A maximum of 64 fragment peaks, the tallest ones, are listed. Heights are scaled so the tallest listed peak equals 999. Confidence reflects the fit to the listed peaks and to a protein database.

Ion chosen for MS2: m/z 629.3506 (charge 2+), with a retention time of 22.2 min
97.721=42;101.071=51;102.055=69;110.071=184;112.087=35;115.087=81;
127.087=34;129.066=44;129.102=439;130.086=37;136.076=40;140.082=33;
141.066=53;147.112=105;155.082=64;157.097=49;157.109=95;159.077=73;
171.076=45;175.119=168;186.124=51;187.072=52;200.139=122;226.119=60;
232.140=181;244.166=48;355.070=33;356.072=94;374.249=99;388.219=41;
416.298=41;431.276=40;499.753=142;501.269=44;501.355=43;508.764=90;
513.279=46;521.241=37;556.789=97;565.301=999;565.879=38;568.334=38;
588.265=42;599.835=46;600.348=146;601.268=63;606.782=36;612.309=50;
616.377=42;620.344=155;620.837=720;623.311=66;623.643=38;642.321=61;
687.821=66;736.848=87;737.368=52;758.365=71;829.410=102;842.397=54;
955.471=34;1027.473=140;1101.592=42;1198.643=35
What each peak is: {"parent-NH3^2": 620.837, "y1-H2O": 129.102, "parent-H2O^2": 620.344, "b8^2": 499.753, "y1": 147.112, "immonium E": 102.055, "b5": 642.321, "b7": 842.397, "immonium Q": 101.071, "b4": 513.279, "y9": 1101.592, "y5": 616.377, "y3": 416.298, "y1-NH3": 130.086, "immonium R-NH3": 112.087}
Best hit: RQVEEAERLK (0.99)
Modified residues: none
Elemental formula: C52H92N18O18
Calculated monoisotopic mass: 1256.6837 Da
Precursor mass error: +2.3 ppm
Intensity explained: 32%
Precursor neutral mass: 1256.687 Da
Order not fixed by the main ion series: Q2-E4, A6-E7

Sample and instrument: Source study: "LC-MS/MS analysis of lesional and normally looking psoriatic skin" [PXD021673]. Species sampled: Homo sapiens. Label-free proteomics of skin biopsies comparing lesional and normally looking (uninvolved) skin of plaque psoriasis patients with skin of healthy volunteers. Each patient gave a paired lesional and uninvolved biopsy; volunteers gave one biopsy each (5 per group). Differentially expressed proteins were examined for metabolic changes and estrogen-responsive proteins. Sample details: material: healthy skin; clinical group: healthy volunteer. The peptides result from digestion with trypsin. Acquisition details: instrument Q Exactive, fragmentation HCD.